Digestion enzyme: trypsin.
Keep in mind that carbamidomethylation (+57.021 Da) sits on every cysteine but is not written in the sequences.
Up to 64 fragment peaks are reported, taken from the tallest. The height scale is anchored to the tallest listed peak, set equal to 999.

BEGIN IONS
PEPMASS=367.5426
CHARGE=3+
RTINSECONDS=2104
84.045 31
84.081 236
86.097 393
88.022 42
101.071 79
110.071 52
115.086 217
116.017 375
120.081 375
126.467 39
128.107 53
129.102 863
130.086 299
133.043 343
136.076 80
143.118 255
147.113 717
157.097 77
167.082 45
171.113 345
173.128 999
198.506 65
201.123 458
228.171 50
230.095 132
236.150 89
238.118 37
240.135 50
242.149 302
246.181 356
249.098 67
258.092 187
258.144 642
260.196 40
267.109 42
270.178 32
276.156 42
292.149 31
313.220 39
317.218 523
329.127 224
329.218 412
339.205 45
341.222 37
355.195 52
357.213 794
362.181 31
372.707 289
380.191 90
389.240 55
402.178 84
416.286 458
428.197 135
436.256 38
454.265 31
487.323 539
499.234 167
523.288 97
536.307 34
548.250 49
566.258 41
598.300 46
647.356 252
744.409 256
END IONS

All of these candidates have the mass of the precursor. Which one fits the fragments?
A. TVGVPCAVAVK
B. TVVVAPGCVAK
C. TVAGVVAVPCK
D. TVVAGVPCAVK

A, sequence TVGVPCAVAVK.

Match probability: 99%
What each peak is: 84.081 [K-NH3 immonium] | 129.102 [y1-H2O] | 130.086 [y1-NH3] | 133.043 [C(cam) immonium] | 143.118 [internal AV-CO] | 147.113 [y1] | 157.097 [internal VG] | 171.113 [internal AV] | 173.128 [a2] | 201.123 [b2] | 228.171 [y2-H2O] | 230.095 [internal PC-CO] | 240.135 [b3-H2O] | 242.149 [internal AVA] | 246.181 [y2] | 258.092 [internal PC] | 258.144 [b3] | 270.178 [internal VAV] | 317.218 [y3] | 329.127 [internal PCA] | 329.218 [a4] | 339.205 [b4-H2O] | 357.213 [b4] | 372.707 [y7^2] | 402.178 [internal CAVA] | 416.286 [y4] | 428.197 [internal VPCA] | 436.256 [b5-H2O] | 454.265 [b5] | 487.323 [y5] | 499.234 [internal PCAVA] | 598.300 [internal PCAVAV] | 647.356 [y6] | 744.409 [y7]